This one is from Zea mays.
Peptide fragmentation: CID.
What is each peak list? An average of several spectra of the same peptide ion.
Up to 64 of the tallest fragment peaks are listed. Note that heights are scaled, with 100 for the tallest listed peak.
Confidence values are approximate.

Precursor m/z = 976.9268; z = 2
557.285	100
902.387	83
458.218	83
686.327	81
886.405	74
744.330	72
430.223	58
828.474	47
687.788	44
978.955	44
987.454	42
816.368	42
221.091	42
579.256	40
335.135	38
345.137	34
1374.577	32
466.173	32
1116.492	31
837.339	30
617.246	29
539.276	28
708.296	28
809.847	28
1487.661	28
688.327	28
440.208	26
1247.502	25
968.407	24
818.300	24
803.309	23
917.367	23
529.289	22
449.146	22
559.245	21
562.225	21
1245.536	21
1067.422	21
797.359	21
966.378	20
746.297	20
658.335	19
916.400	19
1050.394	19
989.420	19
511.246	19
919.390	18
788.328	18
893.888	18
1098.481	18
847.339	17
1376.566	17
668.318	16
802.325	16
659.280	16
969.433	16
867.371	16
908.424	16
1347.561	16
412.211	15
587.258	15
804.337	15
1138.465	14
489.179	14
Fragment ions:
221.091	y2 +AM
335.135	y3 +N
466.173	y4 +M
579.256	y5 +L
708.296	y6 +E
837.339	y7 +E
966.378	y8 +E
1067.422	y9 +T
1138.465	y10 +A
345.137	b4
458.218	b5 +I
557.285	b6 +V
686.327	b7 +E
886.405	b9 +EA
987.454	b10 +T
1116.492	b11 +E
1245.536	b12 +E
1374.577	b13 +E
1487.661	b14 +L
449.146	y4-NH3
562.225	y5-NH3
1050.394	y9-NH3
440.208	b5-H2O
539.276	b6-H2O
668.318	b7-H2O
797.359	b8-H2O
969.433	b10-H2O
1098.481	b11-H2O
430.223	a5
529.289	a6
658.335	a7
968.407	prec-NH3++
489.179	int TEEE
ID: ATDGIVEEATEEELMNAM - 99%
Modifications: none; Matched intensity: 58%; Cleavages seen: 13 of 17; Order taken from the database: A1-G4, A17-M18